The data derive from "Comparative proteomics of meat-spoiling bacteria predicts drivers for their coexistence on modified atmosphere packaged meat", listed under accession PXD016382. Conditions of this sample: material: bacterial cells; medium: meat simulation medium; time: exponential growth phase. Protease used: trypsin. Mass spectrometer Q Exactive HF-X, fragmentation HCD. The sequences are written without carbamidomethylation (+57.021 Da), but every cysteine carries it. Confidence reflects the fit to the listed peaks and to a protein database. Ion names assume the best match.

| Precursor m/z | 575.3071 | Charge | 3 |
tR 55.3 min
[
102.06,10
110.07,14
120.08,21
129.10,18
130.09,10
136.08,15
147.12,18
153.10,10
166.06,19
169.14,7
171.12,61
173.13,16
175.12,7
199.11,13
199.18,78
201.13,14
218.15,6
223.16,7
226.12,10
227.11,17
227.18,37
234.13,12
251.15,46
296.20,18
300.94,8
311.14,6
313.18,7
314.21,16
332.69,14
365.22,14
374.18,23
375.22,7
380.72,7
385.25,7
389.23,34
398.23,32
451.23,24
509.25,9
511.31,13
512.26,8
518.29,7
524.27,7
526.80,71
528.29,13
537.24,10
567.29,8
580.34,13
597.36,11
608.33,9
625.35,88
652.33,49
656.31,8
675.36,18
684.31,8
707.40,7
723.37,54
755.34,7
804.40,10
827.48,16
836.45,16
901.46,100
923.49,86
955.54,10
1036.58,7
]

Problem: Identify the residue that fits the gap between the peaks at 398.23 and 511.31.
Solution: The separation is 113.08, consistent with leucine or isoleucine (L/I) at residue mass 113.08.

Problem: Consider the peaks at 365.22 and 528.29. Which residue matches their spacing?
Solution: The distance between the peaks is 163.07, which fits the residue mass of tyrosine (Y), 163.06.

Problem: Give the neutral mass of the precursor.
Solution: 1722.899 Da, obtained as 3 × (m/z − 1.00728).

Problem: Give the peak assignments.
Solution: 147.12 y(1), 218.15 y(2), 365.22 y(3), 528.29 y(4), 675.36 y(5), 804.40 y(6), 901.46 y(7), 451.23 y(7)++, 251.15 b(2), 398.23 b(3), 511.31 b(4), 625.35 b(5), 313.18 b(5)++, 129.10 y(1)-H2O, 130.09 y(1)-NH3, 201.13 y(2)-NH3, 608.33 b(5)-NH3, 223.16 a(2), 597.36 a(5), 374.18 PEF internal, 537.24 PEFY internal, 102.06 Imm-E, 110.07 Imm-H, 120.08 Imm-F, 136.08 Imm-Y

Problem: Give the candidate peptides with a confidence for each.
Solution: IHFLNPTPEFYFAK
How sure: 99%
Runners-up: none

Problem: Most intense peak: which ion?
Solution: What appears at m/z 901.46 is y(7), namely the last 7 residues (PEFYFAK), charge 1+.

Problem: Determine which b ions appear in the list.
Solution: b2, b3, b4 and b5.

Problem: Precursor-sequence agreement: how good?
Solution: The theoretical m/z is 575.2996, which gives an error of +13.0 ppm.

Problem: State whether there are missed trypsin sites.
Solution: The peptide contains none.